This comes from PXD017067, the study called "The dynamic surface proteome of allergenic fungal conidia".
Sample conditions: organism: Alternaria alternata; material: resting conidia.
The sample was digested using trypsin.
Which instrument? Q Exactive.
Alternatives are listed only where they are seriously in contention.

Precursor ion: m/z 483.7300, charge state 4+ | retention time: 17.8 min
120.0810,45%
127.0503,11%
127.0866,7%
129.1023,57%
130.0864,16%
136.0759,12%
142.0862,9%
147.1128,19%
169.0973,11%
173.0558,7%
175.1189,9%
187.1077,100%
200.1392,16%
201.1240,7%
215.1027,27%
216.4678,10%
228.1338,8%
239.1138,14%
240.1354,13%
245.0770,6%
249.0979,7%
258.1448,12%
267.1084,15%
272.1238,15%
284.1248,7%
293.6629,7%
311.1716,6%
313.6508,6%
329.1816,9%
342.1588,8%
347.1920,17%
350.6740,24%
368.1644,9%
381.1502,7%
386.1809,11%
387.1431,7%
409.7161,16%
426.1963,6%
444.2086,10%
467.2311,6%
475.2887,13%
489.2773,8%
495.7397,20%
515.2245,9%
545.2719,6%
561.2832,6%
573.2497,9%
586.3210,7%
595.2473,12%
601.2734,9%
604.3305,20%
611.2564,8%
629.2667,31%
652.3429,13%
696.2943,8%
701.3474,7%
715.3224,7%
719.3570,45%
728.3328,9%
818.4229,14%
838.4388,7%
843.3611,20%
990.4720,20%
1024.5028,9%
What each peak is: y(1) +K at 147.11 | y(3) +AE at 347.19 | y(4) +K at 475.29 | y(5) +E at 604.33 | y(6) +D at 719.36 | y(7) +V at 818.42 | y(7)^2 at 409.72 | y(8)^2 +D at 467.23 | y(9) +G at 990.47 | y(9)^2 at 495.74 | y(10)^2 +V at 545.27 | b(3) +FTH at 386.18 | b(4) +E at 515.22 | b(6) +GG at 629.27 | b(7) +V at 728.33 | b(8) +D at 843.36 | y(1)-18 at 129.10 | y(1)-17 at 130.09 | y(2)-18 at 258.14 | y(3)-18 at 329.18 | y(5)-18 at 586.32 | y(5)-18^2 at 293.66 | y(6)-18 at 701.35 | b(6)-18 at 611.26 | a(6) at 601.27 | int(GD) at 173.06 | int(VD-28) at 187.11 | int(KA) at 200.14 | int(VD) at 215.10 | int(TH) at 239.11 | int(DE) at 245.08 | int(HE-18) at 249.10 | int(HE) at 267.11 | int(GVD) at 272.12 | int(HEGG) at 381.15 | int(DEKA) at 444.21 | imm. F at 120.08
ID: FTHEGGVDVGDVDEKAEK
Assignment confidence: 99%
PTMs: none
Monoisotopic mass: 1930.8908 Da
Intensity explained: 73%
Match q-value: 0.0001
Source protein: ATP citrate synthase (AA0117_g249, A0A177DSJ7)
Observed mass: 1930.891 Da
Termini: one end was not made by the enzyme